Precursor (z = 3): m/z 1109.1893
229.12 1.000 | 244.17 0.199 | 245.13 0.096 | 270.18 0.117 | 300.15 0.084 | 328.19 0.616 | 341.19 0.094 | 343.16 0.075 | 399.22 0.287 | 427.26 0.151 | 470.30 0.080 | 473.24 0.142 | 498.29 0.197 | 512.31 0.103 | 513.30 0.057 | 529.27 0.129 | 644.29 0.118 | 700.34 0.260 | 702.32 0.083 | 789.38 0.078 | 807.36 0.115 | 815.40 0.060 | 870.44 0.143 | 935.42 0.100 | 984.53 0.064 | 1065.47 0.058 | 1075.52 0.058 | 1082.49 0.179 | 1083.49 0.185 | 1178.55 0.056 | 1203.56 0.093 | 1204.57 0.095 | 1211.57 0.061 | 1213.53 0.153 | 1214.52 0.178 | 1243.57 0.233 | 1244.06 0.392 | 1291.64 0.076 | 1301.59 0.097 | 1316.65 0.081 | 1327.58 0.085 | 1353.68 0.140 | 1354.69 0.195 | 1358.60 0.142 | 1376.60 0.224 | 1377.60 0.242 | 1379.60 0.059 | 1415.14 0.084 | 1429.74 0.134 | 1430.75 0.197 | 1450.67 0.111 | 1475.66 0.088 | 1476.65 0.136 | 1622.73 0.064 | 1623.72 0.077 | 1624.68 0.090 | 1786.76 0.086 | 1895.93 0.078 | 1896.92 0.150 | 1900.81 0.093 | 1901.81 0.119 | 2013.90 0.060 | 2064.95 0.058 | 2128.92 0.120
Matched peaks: y3 +HGK 341.19, y5 +ST 529.27, y6 +D 644.29, y7 +Y 807.36, y8 +Q 935.42, y9 +F 1082.49, y10 +M 1213.53, y11 +Y 1376.60, y12 +V 1475.66, y13 +M[+15.9949] 1622.73, y15 +N[+0.9840]Y 1900.81, y16 +L 2013.90, y17 +D 2128.92, y20++ +PFI 1243.57, b2 +VE 229.12, b3 +V 328.19, b4 +V 427.26, b5 +A 498.29, y9-NH3 1065.47, y11-H2O 1358.60, a5 470.30, int(PF) 245.13, int(VVA) 270.18, int(IND) 343.16, int(DPFI) 473.24, y9 13C 1083.49, y10 13C 1214.52, y20++ 13C 1244.06, y11 13C 1377.60, y12 13C 1476.65, y13 13C 1623.72, y15 13C 1901.81
Peptide: VEVVAINDPFIDLN[+0.9840]YM[+15.9949]VYMFQYDSTHGK, probability 65%; or VEVVAINDPFIDLNYM[+15.9949]VYMFQYDSTHGK selected as M+1, probability 25%
The extra dalton could be deamidation or an isotope peak.

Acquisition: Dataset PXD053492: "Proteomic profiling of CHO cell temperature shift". Sampled organism(s): Cricetulus griseus. Recorded for this sample: strain: CHO-K1 (monoclonal antibody producing); material: cells; medium: SFM-II; treatment: 37 °C (no shift). The peptides come from proteins digested with trypsin. The peptide ions were fragmented by HCD; the mass spectrometer was Orbitrap Eclipse.